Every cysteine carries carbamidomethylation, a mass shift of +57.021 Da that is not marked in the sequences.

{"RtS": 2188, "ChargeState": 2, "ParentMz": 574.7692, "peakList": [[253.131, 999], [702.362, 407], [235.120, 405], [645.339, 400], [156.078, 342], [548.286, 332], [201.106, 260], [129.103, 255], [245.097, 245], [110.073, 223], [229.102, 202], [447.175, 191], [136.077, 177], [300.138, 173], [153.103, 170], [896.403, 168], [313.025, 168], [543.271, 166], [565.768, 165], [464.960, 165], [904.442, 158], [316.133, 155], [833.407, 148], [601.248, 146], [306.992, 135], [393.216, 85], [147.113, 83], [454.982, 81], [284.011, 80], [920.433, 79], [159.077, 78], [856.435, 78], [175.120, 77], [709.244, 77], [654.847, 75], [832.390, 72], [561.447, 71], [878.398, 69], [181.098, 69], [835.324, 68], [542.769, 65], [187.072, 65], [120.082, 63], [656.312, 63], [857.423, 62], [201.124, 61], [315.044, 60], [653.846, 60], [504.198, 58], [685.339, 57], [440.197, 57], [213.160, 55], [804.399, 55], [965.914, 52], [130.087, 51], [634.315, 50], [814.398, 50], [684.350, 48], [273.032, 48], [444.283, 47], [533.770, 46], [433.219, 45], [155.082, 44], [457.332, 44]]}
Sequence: PM[Oxidation]AMGPPPTPH
Confidence: very strong, 98%
PTMs: oxidation on M2
Formula: C50H77N13O14S2
Theoretical neutral mass: 1147.5154 Da
Precursor error: +7.3 ppm
Matched intensity: 57%
Protein: SWI/SNF complex subunit SMARCC1 (SMARCC1, Q92922)
Organism: Homo sapiens
What each peak is: y2 = 253.131; y7 = 702.362; y2-18 = 235.120; y6 = 645.339; y1 = 156.078; y5 = 548.286; b2 = 245.097; imm H = 110.073; b4 = 447.175; b9 = 896.403; precursor-18(2+) = 565.768; y9 = 904.442; b3 = 316.133; y8 = 833.407; b6 = 601.248; PPPT internal = 393.216; b9-18 = 878.398; b2-64 = 181.098; precursor-64(2+) = 542.769; b5 = 504.198; b5-64 = 440.197; y7-18 = 684.350; y4-18 = 433.219; GP internal = 155.082

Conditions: The sample under study is from Homo sapiens. The technique used to fragment the peptides was HCD.